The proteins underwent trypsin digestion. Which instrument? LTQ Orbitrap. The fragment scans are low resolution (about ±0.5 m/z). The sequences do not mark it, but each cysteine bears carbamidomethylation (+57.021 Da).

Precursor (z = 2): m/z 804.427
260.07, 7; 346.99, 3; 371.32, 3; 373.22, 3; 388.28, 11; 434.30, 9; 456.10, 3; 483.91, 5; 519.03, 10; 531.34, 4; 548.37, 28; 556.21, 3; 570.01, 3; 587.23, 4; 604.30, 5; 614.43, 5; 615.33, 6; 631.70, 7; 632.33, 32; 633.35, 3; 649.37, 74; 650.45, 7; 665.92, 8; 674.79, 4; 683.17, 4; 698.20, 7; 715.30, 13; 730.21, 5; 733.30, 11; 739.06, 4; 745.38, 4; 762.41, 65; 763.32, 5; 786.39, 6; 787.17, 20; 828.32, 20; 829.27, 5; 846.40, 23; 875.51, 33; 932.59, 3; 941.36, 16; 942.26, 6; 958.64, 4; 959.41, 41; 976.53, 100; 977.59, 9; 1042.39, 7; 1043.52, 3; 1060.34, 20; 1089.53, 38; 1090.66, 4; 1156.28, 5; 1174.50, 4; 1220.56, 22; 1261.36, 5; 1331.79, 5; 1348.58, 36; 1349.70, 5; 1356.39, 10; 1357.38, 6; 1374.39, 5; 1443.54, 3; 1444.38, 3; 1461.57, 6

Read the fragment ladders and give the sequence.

The precursor's neutral mass is 1606.839 Da, given m/z 804.427 and charge 2+.

We read the y series from the C-terminus, starting from water plus a proton (19.018):
y? 434.30: +415.28 = an unassigned stretch
y? 548.37: +114.07 = N
y? 649.37: +101.00 = T
y? 762.41: +113.04 = L/I
y? 875.51: +113.10 = L/I
y? 976.53: +101.02 = T
y? 1089.53: +113.00 = L/I
y? 1220.56: +131.03 = M
y? 1348.58: +128.02 = K/Q
MH+ exceeds the last y ion by 259.27, corresponding to a gap that fits C(+57.02) + V, or K/Q + M (order open)

The b series goes from the N-terminus, and its starting value is a proton (1.007):
b2 260.07: +259.06 = a gap that fits C(+57.02) + V, or K/Q + M (order open)
b3 388.28: +128.21 = K/Q
b4 519.03: +130.75 = M
b5 632.33: +113.30 = L/I
b6 733.30: +100.97 = T
b7 846.40: +113.10 = L/I
b8 959.41: +113.01 = L/I
b9 1060.34: +100.93 = T
b10 1174.50: +114.16 = N
b? 1461.57: +287.07 = a gap that fits M + R, or T + W (order open)
What is left from the last b ion to MH+ less water: 128.27 = K/Q

These singly charged ions give only part of the sequence: [259.06](K/Q)MLTLLTN[287.07](K/Q). Leu and Ile weigh the same, so both are written L.

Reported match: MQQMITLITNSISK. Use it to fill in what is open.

MQ weighs 259.099, for the gap of 259.06.
SIS weighs 287.148, for the gap of 287.07.
Total: 1606.842 Da calculated, 1606.839 Da from the precursor.

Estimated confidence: high
Ions assigned:
b2: 260.07
b3: 388.28
y4: 434.30
b4: 519.03
y5-NH3: 531.34
y5: 548.37
a5: 604.30
b5-H2O: 614.43
b5-NH3: 615.33
b5: 632.33
b5 iso1: 633.35
y6: 649.37
y6 iso1: 650.45
y12-H2O++: 665.92
b6-H2O: 715.30
b6: 733.30
y13++: 739.06
y7-NH3: 745.38
y7: 762.41
y7 iso1: 763.32
b7-H2O: 828.32
b7: 846.40
y8: 875.51
b8-H2O: 941.36
b8-H2O iso1: 942.26
y9-H2O: 958.64
b8: 959.41
y9: 976.53
y9 iso1: 977.59
b9-H2O: 1042.39
b9: 1060.34
y10: 1089.53
y10 iso1: 1090.66
b10: 1174.50
y11: 1220.56
y12-NH3: 1331.79
y12: 1348.58
y12 iso1: 1349.70
b13: 1461.57